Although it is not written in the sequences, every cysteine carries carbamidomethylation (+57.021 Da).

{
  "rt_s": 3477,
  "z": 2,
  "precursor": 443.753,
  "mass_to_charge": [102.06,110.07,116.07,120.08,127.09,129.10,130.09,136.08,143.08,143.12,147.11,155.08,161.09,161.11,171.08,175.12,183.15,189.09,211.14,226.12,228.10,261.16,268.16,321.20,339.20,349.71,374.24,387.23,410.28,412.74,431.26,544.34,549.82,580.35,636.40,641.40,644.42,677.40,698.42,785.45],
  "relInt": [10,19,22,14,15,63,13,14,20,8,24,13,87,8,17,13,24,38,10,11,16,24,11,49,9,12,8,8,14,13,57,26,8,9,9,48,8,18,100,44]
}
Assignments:
y1: 147.11
y2: 261.16
y3: 374.24
y4: 431.26
y5: 544.34
y6: 641.40
y6(2+): 321.20
y7: 698.42
y7(2+): 349.71
y8: 785.45
b2: 189.09
y1-H2O: 129.10
y1-NH3: 130.09
b2-H2O: 171.08
b3-H2O: 228.10
a2: 161.09
int. GP-CO: 127.09
int. GP: 155.08
int. PL-CO: 183.15
int. PL: 211.14
int. GPL: 268.16
Candidates, best first:
1. TSGPLGLNK, 0.99
Monoisotopic mass: 885.4920 Da
Organism: Saccharomyces cerevisiae
Measured neutral mass: 885.491 Da
Order not shown by the fragments: none

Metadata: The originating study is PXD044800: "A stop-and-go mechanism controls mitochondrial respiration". The material is from Saccharomyces cerevisiae. The sample: material: mitochondria. Protein cleavage by trypsin. Mass spectrometer used: Orbitrap Exploris 480.